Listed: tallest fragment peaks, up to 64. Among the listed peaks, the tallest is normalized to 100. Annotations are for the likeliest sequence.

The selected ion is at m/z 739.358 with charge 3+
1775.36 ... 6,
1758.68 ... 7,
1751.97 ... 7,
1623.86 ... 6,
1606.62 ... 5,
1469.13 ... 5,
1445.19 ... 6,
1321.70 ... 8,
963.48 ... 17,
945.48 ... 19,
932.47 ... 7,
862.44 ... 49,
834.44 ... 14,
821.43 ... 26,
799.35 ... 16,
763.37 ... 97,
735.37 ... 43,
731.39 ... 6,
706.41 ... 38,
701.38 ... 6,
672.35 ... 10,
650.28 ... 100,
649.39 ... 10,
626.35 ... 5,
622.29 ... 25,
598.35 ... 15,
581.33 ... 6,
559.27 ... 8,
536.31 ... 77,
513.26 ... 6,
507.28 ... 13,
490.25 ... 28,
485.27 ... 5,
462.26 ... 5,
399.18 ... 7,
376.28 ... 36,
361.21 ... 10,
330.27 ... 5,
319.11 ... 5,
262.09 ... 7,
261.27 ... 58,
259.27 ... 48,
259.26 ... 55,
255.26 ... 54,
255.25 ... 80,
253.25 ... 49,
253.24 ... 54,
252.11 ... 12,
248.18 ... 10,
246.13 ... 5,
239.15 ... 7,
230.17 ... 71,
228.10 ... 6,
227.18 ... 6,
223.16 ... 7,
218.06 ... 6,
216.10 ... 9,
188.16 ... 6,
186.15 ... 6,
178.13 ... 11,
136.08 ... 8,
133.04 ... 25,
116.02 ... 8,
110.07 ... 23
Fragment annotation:
  133.04 imm C(cam)
  230.17 cleaved tag
  319.11 int(TC(+57.02)G)
  361.21 b1
  376.28 y1
  462.26 a2
  490.25 b2
  536.31 y2
  622.29 a3
  649.39 y3
  650.28 b3
  706.41 y4
  735.37 a4
  763.37 b4
  821.43 y5
  834.44 a5
  862.44 b5
  932.47 y6-NH3
  945.48 b6-H2O
  963.48 b6
Matches: {"(+229.16)-MEC(+57.02)LVTC(+57.02)GSQDGLC(+57.02)K(+229.16)": 0.99}
Elemental formula: C84[13C]8H156N22[15N]2O30S4; Matched intensity: 50%; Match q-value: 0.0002; From protein: Kynurenine/alpha-aminoadipate aminotransferase, mitochondrial (MGAL_10B065152, A0A8B6CGY1); Residues: 109-123; Observed mass: 2215.052 Da; Order taken from the database: C7-Q10

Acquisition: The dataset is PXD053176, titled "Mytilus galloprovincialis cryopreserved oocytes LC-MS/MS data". Origin (species): Mytilus galloprovincialis. Sample conditions: material: oocytes; multiplexed conditions: seawater control, DMSO 1.5 M, ethylene glycol 1.5 M, each cryoprotectant with flash freezing or monitored slow freezing; fraction: 5. Enzymatic digestion was performed using trypsin. Instrument = LTQ Orbitrap Elite.